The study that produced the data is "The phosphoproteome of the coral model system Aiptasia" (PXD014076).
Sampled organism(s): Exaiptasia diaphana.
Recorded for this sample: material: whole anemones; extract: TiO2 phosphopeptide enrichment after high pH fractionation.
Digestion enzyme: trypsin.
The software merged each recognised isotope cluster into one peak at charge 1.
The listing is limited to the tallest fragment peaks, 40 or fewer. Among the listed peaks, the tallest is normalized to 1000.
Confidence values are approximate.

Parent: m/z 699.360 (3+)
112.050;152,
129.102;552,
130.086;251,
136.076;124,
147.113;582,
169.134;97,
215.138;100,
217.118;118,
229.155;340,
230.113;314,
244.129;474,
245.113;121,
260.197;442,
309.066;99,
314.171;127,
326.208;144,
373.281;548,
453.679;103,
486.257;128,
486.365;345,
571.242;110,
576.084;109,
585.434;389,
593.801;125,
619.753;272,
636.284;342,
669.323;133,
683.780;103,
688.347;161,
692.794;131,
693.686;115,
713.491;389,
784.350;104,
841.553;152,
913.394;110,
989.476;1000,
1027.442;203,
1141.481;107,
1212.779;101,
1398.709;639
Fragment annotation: y(1)-H2O (129.10); y(1)-NH3 (130.09); imm Y (136.08); y(1) (147.11); y(2) (260.20); y(3) (373.28); y(4) (486.37); b(9)²⁺ (571.24); y(5) (585.43); b(10)-NH3²⁺ (619.75); b(5) (669.32); b(11)-NH3²⁺ (683.78); parent-NH3³⁺ (693.69); y(6) (713.49); b(6) (784.35); y(7) (841.55); b(7) (913.39); b(8) (1027.44); b(9) (1141.48)
Candidate: KTEFYDENNNQQVILLK
Probability correct: 99%
PTMs: none; Formula: C93H146N24O31; Matched intensity: 51%; Bonds covered: 12 of 16; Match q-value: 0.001